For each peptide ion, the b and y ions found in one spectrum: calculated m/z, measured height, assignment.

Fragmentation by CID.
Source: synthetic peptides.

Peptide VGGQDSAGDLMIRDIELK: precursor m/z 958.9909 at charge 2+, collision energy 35
<pre>
(1770.869,18) (b17)
(1657.785,68) (b16)
(1575.805,8) (y14)
(1528.742,27) (b15)
(1460.778,42) (y13)
(1415.658,74) (b14)
(1373.746,17) (y12)
(1302.709,45) (y11)
(1300.631,16) (b13)
(1245.687,11) (y10)
(1144.530,9) (b12)
(1130.660,100) (y9)
(1031.446,6) (b11)
(1017.576,18) (y8)
(909.457,20) (y17^2)
(900.406,6) (b10)
(886.536,29) (y7)
(885.938,8) (b17^2)
(880.946,35) (y16^2)
(852.435,7) (y15^2)
(829.396,14) (b16^2)
(788.406,9) (y14^2)
(787.322,36) (b9)
(773.452,35) (y6)
(764.875,3) (b15^2)
(730.893,44) (y13^2)
(708.333,13) (b14^2)
(687.376,2) (y12^2)
(672.295,3) (b8)
(651.858,4) (y11^2)
(650.819,4) (b13^2)
(623.347,1) (y10^2)
(617.350,9) (y5)
(615.273,7) (b7)
(565.834,3) (y9^2)
(544.236,3) (b6)
(502.324,26) (y4)
(457.204,9) (b5)
(389.239,5) (y3)
(342.177,1) (b4)
</pre>

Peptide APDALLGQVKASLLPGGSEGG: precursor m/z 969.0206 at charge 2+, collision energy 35
<pre>
(1469.796,4) (y16)
(1377.810,98) (b14)
(1356.712,13) (y15)
(1299.690,2) (y14)
(1264.726,17) (b13)
(1171.632,7) (y13)
(1151.642,4) (b12)
(1072.563,14) (y12)
(1064.610,5) (b11)
(993.573,2) (b10)
(944.468,2) (y11)
(933.502,1) (y20^2)
(931.505,3) (b20^2)
(902.994,5) (b19^2)
(873.431,3) (y10)
(865.478,14) (b9)
(838.473,2) (b18^2)
(794.956,1) (b17^2)
(786.399,2) (y9)
(766.409,6) (b8)
(673.315,22) (y8)
(650.349,3) (y14^2)
(638.351,2) (b7)
(632.867,2) (b13^2)
(581.329,5) (b6)
(560.231,100) (y7)
(468.245,2) (b5)
</pre>

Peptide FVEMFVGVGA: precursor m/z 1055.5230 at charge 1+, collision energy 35
<pre>
(966.475,21) (b9)
(909.454,100) (b8)
(908.455,2) (y9)
(810.385,26) (b7)
(753.364,18) (b6)
(654.296,4) (b5)
(507.227,1) (b4)
</pre>

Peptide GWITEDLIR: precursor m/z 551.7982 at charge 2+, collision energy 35
<pre>
(928.477,17) (b8)
(859.488,62) (y7)
(815.393,10) (b7)
(746.404,91) (y6)
(702.309,4) (b6)
(645.357,22) (y5)
(587.282,9) (b5)
(523.287,100) (y8^2)
(516.314,24) (y4)
(458.240,13) (b4)
(430.248,16) (y7^2)
(401.287,4) (y3)
(373.706,4) (y6^2)
(357.192,26) (b3)
(288.203,13) (y2)
(258.661,4) (y4^2)
(244.108,47) (b2)
(175.119,11) (y1)
</pre>

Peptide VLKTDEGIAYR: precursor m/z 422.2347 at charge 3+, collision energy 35
<pre>
(856.477,3) (b8)
(743.393,33) (b7)
(708.367,1) (y6)
(686.372,8) (b6)
(583.314,23) (y10^2)
(579.325,9) (y5)
(557.329,5) (b5)
(545.793,2) (b10^2)
(526.772,63) (y9^2)
(522.303,7) (y4)
(464.261,9) (b9^2)
(462.725,2) (y8^2)
(442.302,1) (b4)
(428.742,8) (b8^2)
(412.201,5) (y7^2)
(409.219,100) (y3)
(372.200,9) (b7^2)
(354.687,2) (y6^2)
(343.690,8) (b6^2)
(341.255,3) (b3)
(338.182,23) (y2)
(290.166,5) (y5^2)
(279.168,3) (b5^2)
(261.655,9) (y4^2)
(213.160,12) (b2)
(205.113,6) (y3^2)
(175.119,6) (y1)
(171.131,3) (b3^2)
</pre>

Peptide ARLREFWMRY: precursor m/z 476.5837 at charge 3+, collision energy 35
<pre>
(802.370,50) (y5)
(655.302,100) (y4)
(600.803,100) (y8^2)
(545.784,100) (b8^2)
(469.223,75) (y3)
(466.210,25) (y6^2)
(313.690,50) (b5^2)
(249.169,50) (b4^2)
(182.081,25) (y1)
</pre>

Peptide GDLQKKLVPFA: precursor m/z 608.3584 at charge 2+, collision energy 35
<pre>
(930.577,2) (y8)
(882.541,100) (b8)
(802.519,11) (y7)
(783.472,10) (b7)
(674.424,7) (y6)
(670.388,3) (b6)
(579.848,4) (y10^2)
(563.835,18) (b10^2)
(546.329,2) (y5)
(542.293,3) (b5)
(522.334,56) (y9^2)
(490.300,5) (b9^2)
(465.792,2) (y8^2)
(441.774,2) (b8^2)
(433.245,6) (y4)
(414.198,3) (b4)
(334.176,49) (y3)
(286.140,3) (b3)
(237.123,6) (y2)
</pre>

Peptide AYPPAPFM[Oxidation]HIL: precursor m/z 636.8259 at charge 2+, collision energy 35
<pre>
(1038.544,2) (y9)
(941.491,2) (y8)
(773.401,1) (y6)
(519.776,100) (y9^2)
</pre>

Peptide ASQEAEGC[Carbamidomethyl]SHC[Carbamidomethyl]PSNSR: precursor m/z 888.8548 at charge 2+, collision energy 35
<pre>
(1490.575,9) (y13)
(1401.516,3) (b13)
(1361.532,9) (y12)
(1290.495,6) (y11)
(1217.431,69) (b11)
(1161.452,49) (y10)
(1104.431,15) (y9)
(1057.400,23) (b10)
(944.400,22) (y8)
(920.341,2) (b9)
(857.368,58) (y7)
(853.336,28) (y15^2)
(809.820,1) (y14^2)
(801.799,11) (b15^2)
(758.283,5) (b14^2)
(745.791,1) (y13^2)
(720.309,52) (y6)
(681.270,23) (y12^2)
(673.279,2) (b7)
(645.751,5) (y11^2)
(616.257,7) (b6)
(581.230,2) (y10^2)
(560.279,100) (y5)
(487.215,2) (b5)
(463.226,3) (y4)
(376.194,4) (y3)
(262.151,3) (y2)
</pre>

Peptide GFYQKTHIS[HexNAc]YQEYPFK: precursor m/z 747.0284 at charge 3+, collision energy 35
<pre>
(1377.657,5) (y9)
(1265.616,15) (b9)
(1264.573,17) (y8)
(1046.986,6) (b15^2)
(975.505,55) (b8)
(974.462,40) (y7)
(936.462,31) (y13^2)
(924.926,4) (b13^2)
(872.433,44) (y12^2)
(862.421,54) (b7)
(843.394,29) (b12^2)
(811.398,34) (y6)
(808.386,12) (y11^2)
(778.873,3) (b11^2)
(757.862,9) (y10^2)
(725.362,39) (b6)
(714.843,7) (b10^2)
(689.332,15) (y9^2)
(683.340,30) (y5)
(633.312,5) (b9^2)
(632.790,3) (y8^2)
(624.314,14) (b5)
(554.297,100) (y4)
(496.219,13) (b4)
(488.256,89) (b8^2)
(431.714,44) (b7^2)
(406.203,2) (y6^2)
(391.234,54) (y3)
(368.160,13) (b3)
(312.661,1) (b5^2)
(294.181,4) (y2)
</pre>

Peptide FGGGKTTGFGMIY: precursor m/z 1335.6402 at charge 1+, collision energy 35
<pre>
(1188.572,2) (y12)
(1154.566,100) (b12)
(1131.550,9) (y11)
(1074.529,5) (y10)
(1041.482,36) (b11)
(1017.507,3) (y9)
(910.442,7) (b10)
(889.412,2) (y8)
(853.420,20) (b9)
(788.365,2) (y7)
(706.352,5) (b8)
(649.330,8) (b7)
(548.283,4) (b6)
(447.235,3) (b5)
</pre>